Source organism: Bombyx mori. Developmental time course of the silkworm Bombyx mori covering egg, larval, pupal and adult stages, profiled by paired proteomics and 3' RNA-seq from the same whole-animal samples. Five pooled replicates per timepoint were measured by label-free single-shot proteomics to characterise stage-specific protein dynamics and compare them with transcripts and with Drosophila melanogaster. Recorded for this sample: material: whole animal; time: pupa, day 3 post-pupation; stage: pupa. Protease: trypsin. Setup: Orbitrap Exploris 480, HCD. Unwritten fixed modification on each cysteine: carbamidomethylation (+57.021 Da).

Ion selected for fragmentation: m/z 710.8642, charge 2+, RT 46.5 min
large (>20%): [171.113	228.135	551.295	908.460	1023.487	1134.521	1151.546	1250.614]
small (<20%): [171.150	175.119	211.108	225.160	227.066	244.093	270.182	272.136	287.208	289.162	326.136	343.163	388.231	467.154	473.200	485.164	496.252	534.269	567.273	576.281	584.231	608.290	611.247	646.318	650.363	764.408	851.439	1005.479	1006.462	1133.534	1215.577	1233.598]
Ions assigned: 175.119 (y1 +R), 289.162 (y2 +N), 388.231 (y3 +V), 551.295 (y4 +Y), 650.363 (y5 +V), 764.408 (y6 +N), 851.439 (y7 +S), 908.460 (y8 +G), 1023.487 (y9 +D), 1151.546 (y10 +Q), 576.281 (y10(2+)), 1250.614 (y11 +V), 171.113 (b2 +AV), 270.182 (b3 +V), 272.136 (y2-NH3), 534.269 (y4-NH3), 1005.479 (y9-H2O), 1006.462 (y9-NH3), 1133.534 (y10-H2O), 1134.521 (y10-NH3), 567.273 (y10-H2O(2+)), 1233.598 (y11-NH3), 228.135 (internal VQ), 244.093 (internal QD), 343.163 (internal VQD)
Match: AVVQDGSNVYVNR
Conf.: high, 99%
Other candidates: n/a
PTMs: none | Elemental formula: C60H97N19O21 | Calculated monoisotopic mass: 1419.7106 Da | Precursor mass error: +2.3 ppm | Explained intensity: 91% | Bond coverage: 11 of 12 | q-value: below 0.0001 | From protein: CN hydrolase domain-containing protein (A0A8R2AS38) | Protein positions: 363-375 | Organism: Bombyx mori | Observed mass: 1419.714 Da | Residues the ladder does not order: A1-V2